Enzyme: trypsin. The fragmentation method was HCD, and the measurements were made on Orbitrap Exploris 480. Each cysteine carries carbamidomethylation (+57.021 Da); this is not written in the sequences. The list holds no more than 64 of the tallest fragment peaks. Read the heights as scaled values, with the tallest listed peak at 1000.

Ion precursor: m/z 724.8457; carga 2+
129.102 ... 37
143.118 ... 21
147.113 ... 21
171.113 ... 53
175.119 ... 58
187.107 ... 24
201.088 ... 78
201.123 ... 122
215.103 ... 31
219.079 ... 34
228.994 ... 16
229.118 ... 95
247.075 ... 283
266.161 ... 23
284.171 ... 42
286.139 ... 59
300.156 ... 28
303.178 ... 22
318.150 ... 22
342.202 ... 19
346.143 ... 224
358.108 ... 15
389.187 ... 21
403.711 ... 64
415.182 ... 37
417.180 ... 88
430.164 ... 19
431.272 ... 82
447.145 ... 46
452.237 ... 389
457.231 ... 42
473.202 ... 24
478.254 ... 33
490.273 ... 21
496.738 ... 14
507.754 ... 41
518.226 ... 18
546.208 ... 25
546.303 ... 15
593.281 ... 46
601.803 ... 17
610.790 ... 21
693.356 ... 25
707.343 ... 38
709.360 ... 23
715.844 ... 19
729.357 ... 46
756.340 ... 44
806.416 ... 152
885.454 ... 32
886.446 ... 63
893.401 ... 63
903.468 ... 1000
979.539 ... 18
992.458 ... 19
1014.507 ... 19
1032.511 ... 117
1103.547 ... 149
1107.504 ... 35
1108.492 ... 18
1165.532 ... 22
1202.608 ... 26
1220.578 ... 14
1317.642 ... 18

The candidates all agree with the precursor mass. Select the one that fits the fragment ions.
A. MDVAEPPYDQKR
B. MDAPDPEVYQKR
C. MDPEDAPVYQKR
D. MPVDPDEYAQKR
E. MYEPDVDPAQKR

A
The counts of b and y ions that match are 15 for A, 6 for B, 6 for C, 5 for D and 3 for E.

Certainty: 0.99
Identified fragments: 175.119 is y1 +R, 431.272 is y3 +QK, 546.303 is y4 +D, 709.360 is y5 +Y, 806.416 is y6 +P, 403.711 is y6++, 903.468 is y7 +P, 452.237 is y7++, 1032.511 is y8 +E, 1103.547 is y9 +A, 1202.608 is y10 +V, 1317.642 is y11 +D, 247.075 is b2 +MD, 346.143 is b3 +V, 417.180 is b4 +A, 885.454 is y7-H2O, 886.446 is y7-NH3, 1014.507 is y8-H2O, 507.754 is y8-H2O++, 219.079 is a2, 318.150 is a3, 389.187 is a4, 715.844 is precursor-H2O++, 143.118 is internal-VA-CO, 171.113 is internal-VA, 187.107 is internal-DV-CO, 201.088 is internal-AE, 215.103 is internal-DV, 286.139 is internal-DVA, 300.156 is internal-VAE, 415.182 is internal-DVAE, 473.202 is internal-PPYD, 729.357 is internal-PPYDQK